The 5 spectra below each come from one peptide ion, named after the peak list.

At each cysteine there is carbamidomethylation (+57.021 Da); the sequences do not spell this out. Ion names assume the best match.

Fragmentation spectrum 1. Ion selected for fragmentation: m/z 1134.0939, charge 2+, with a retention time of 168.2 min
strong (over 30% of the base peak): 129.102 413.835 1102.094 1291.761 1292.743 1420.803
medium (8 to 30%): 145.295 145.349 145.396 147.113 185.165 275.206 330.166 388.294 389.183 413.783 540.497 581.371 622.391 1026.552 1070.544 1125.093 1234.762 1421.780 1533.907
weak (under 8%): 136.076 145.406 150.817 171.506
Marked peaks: 129.102 = y1-H2O | 136.076 = imm Y | 147.113 = y1 | 275.206 = y2 | 330.166 = b3 | 388.294 = y3 | 389.183 = M[Oxidation]QI internal | 622.391 = y5 | 1102.094 = prec-CH4SO 2+ | 1125.093 = prec-H2O 2+ | 1291.761 = y11 | 1420.803 = y12 | 1533.907 = y13
Proposed peptides:
1. TDLEM[Oxidation]QIEGLKEELAYLKK	99%

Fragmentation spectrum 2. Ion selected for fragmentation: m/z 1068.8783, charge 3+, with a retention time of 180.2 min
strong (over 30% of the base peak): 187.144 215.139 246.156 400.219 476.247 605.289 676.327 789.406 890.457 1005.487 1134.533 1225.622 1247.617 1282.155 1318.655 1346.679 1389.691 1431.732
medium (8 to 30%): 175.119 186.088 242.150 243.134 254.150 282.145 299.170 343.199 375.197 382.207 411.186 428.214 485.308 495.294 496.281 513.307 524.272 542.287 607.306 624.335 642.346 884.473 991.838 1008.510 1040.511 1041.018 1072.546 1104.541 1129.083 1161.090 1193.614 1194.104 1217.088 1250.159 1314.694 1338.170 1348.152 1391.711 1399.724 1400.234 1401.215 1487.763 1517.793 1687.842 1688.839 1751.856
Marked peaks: 175.119 = y1 | 186.088 = QG internal | 187.144 = a2 | 215.139 = b2 | 242.150 = LQ internal | 243.134 = LE internal | 246.156 = y2 | 299.170 = LQG internal | 343.199 = b3 | 375.197 = y3 | 382.207 = b4-H2O | 400.219 = b4 | 428.214 = QGLE internal | 476.247 = y4 | 485.308 = a5 | 495.294 = b5-H2O | 496.281 = b5-NH3 | 513.307 = b5 | 605.289 = y5 | 624.335 = b6-H2O | 642.346 = b6 | 676.327 = y6 | 789.406 = y7 | 884.473 = b8 | 890.457 = y8 | 1005.487 = y9 | 1040.511 = y19 2+ | 1041.018 = y19 2+ iso1 | 1072.546 = y20-CH4SO 2+ | 1104.541 = y20 2+ | 1129.083 = y21-CH4SO 2+ | 1134.533 = y10 | 1161.090 = y21 2+ | 1193.614 = y22-CH4SO 2+ | 1217.088 = y22-NH3 2+ | 1225.622 = y22 2+ | 1247.617 = y11 | 1250.159 = y23-CH4SO 2+ | 1282.155 = y23 2+ | 1318.655 = y12 | 1338.170 = y24-NH3 2+ | 1346.679 = y24 2+ | 1389.691 = y13 | 1399.724 = y26-CH4SO 2+ | 1400.234 = y26-CH4SO 2+ iso1 | 1431.732 = y26 2+ | 1517.793 = y14 | 1687.842 = b15 | 1688.839 = b15 iso1 | 1751.856 = y16
Proposed peptides:
1. TLQGLEIELQSQLSM[Oxidation]KAALEDTLAETEAR	99%

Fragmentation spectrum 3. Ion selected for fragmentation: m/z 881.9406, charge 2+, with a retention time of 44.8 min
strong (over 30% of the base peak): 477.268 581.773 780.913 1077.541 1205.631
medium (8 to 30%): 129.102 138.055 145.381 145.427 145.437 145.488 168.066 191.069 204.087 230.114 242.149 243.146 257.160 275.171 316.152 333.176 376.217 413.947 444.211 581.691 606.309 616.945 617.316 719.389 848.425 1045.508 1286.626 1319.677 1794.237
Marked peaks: 129.102 = y1-H2O | 230.114 = TQ internal | 242.149 = LQ internal | 243.146 = NK internal | 257.160 = y2-H2O | 275.171 = y2 | 316.152 = b3 | 376.217 = y3 | 444.211 = b4 | 477.268 = y4 | 606.309 = y5 | 719.389 = y6 | 780.913 = y13 2+ | 848.425 = y7 | 1077.541 = y9 | 1205.631 = y10 | 1286.626 = b11 | 1319.677 = y11
Proposed peptides:
1. SDLQNKTQELETTQK	99%

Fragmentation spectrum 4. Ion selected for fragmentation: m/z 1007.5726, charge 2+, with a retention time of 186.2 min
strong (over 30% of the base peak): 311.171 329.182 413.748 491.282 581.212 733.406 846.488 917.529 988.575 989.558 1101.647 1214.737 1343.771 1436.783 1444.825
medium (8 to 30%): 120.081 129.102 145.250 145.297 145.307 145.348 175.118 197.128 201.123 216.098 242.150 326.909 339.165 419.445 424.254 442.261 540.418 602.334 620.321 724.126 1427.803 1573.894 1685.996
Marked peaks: 129.102 = y1-H2O | 201.123 = b2 | 216.098 = SQ internal | 242.150 = QL internal | 311.171 = b3-H2O | 329.182 = b3 | 424.254 = b4-H2O | 442.261 = b4 | 491.282 = y5 | 620.321 = y6 | 733.406 = y7 | 846.488 = y8 | 917.529 = y9 | 988.575 = y10 | 1101.647 = y11 | 1214.737 = y12 | 1343.771 = y13 | 1427.803 = y14-NH3 | 1444.825 = y14 | 1685.996 = y16
Proposed peptides:
1. LSQLQTELLAALLESGLSK	99%

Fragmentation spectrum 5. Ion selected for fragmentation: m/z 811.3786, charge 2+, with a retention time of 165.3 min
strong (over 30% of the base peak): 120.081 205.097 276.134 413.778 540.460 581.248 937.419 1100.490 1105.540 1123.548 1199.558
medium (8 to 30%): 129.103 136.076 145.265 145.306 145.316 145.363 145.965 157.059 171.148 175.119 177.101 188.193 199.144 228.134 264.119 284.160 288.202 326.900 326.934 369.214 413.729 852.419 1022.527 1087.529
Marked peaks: 120.081 = imm F | 129.103 = y1-H2O | 136.076 = imm Y | 177.101 = a2 | 205.097 = b2 | 276.134 = b3 | 937.419 = y8 | 1100.490 = y9 | 1199.558 = y10
Proposed peptides:
1. GFAFVYFENVDDAK	90%

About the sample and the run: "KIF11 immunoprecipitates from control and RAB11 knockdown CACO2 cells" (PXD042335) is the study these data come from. The sample derives from Homo sapiens. Recorded for this sample: strain: Caco2; material: cell lysate immunoprecipitate; genotype: RAB11 knockdown; treatment: anti-KIF11 immunoprecipitation. Enzyme: trypsin. The peptide ions were fragmented by HCD; the mass spectrometer was Q Exactive HF.